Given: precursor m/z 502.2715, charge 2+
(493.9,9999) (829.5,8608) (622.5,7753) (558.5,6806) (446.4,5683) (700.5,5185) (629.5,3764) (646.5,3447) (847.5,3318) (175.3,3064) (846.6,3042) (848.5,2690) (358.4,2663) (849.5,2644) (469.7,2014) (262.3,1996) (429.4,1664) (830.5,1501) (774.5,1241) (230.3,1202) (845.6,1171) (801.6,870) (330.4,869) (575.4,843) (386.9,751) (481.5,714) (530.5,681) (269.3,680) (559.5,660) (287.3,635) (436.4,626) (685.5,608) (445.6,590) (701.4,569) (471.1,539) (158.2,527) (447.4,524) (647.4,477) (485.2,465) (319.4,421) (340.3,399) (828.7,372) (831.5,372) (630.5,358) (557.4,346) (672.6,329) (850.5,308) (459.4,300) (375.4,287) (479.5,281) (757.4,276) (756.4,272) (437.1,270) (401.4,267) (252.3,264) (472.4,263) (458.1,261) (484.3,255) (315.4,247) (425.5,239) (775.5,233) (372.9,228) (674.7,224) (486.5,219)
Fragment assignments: 175.3 = y1 +R | 375.4 = y3 +AE | 446.4 = y4 +A | 575.4 = y5 +E | 646.5 = y6 +A | 358.4 = b1 +(tmt)-Q | 429.4 = b2 +A | 558.5 = b3 +E | 629.5 = b4 +A | 700.5 = b5 +A | 829.5 = b6 +E | 158.2 = y1-17 | 287.3 = y2-17 | 557.4 = y5-18 | 330.4 = a1 | 401.4 = a2 | 530.5 = a3 | 801.6 = a6 | 447.4 = y4 iso1 | 559.5 = b3 iso1 | 630.5 = b4 iso1 | 647.4 = y6 iso1 | 701.4 = b5 iso1 | 830.5 = b6 iso1
Top candidate: (tmt)-QAEAAER
Estimated confidence: very high
Next best: none
Formula: C38[13C]4H71N12[15N]O15
Matched intensity: 51%
Backbone bonds with an ion: 6 of 6
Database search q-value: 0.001
Protein match: Plectin (PLEC, Q15149)
Protein's organism: Homo sapiens
Order not fixed by the main ion series: none

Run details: organism=Homo sapiens. enzyme=trypsin. Mass spectrometer: Orbitrap Fusion Lumos. Fragmentation method: CID. MS2 resolution: low (0.5 m/z tolerance).